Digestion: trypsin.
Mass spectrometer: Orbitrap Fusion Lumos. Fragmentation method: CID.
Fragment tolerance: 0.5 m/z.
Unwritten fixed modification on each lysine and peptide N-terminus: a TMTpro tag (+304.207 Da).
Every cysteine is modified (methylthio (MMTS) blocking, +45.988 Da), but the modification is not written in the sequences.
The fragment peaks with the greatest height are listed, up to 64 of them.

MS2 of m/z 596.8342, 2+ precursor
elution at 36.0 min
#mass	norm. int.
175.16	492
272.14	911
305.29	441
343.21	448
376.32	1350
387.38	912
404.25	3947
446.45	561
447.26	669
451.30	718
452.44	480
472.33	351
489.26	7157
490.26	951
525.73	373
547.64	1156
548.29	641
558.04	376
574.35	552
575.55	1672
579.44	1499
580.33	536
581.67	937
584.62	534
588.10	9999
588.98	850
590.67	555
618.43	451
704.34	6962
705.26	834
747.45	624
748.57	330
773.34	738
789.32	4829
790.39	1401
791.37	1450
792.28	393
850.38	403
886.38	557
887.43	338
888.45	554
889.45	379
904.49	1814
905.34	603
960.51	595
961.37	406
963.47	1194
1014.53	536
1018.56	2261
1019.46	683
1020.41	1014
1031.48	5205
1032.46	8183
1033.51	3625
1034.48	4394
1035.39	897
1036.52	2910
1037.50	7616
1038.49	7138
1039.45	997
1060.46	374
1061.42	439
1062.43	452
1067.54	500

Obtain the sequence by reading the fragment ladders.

The precursor sits at m/z 596.8342 with charge 2+, so the neutral mass is 1191.654 Da.

The y ladder begins at 19.018 (water plus a proton) and is read from the C-terminus:
y1 175.16: +156.14 = R
y 489.26: +314.10 = a gap that fits Q + W (order open)
y 618.43: +129.17 = E
y 789.32: +170.89 = a gap that fits G + N (order open)
Beyond the last y ion, up to the whole peptide (MH+): 403.34 = V with the terminal +304.21

b series, N-terminal residue first, counted from a proton (1.007):
b1 404.25: +403.24 = V with the terminal +304.21
b 704.34: +300.09 = a gap that fits H + Y, or N + W (order open)
b 791.37: +87.03 = S
b 904.49: +113.12 = L/I
b 1018.56: +114.07 = N
How far from the last b ion to MH+ minus water? 156.09 = R

That gives V(170.89 Da)ESLNR; these steps do not settle the rest. Leu and Ile weigh the same, so both are written L.

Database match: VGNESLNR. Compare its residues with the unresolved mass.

170.89 = GN (calculated 171.064)
Calculated mass 1191.653 Da; observed 1191.654 Da.

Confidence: very high
Explained peaks:
* 588.10 = prec-H2O^2
* 489.26 = y4
* 704.34 = b4
* 789.32 = y7
* 404.25 = b1
* 1018.56 = b7
* 904.49 = b6
* 791.37 = b5
* 790.39 = y7 M+1
* 376.32 = a1
* 490.26 = y4 M+1
* 272.14 = y2-NH3
* 705.26 = b4 M+1
* 773.34 = b5-H2O
* 1019.46 = b7 M+1
* 905.34 = b6 M+1
* 886.38 = b6-H2O
* 175.16 = y1
* 618.43 = y5
* 792.28 = b5 M+1
* 472.33 = y4-NH3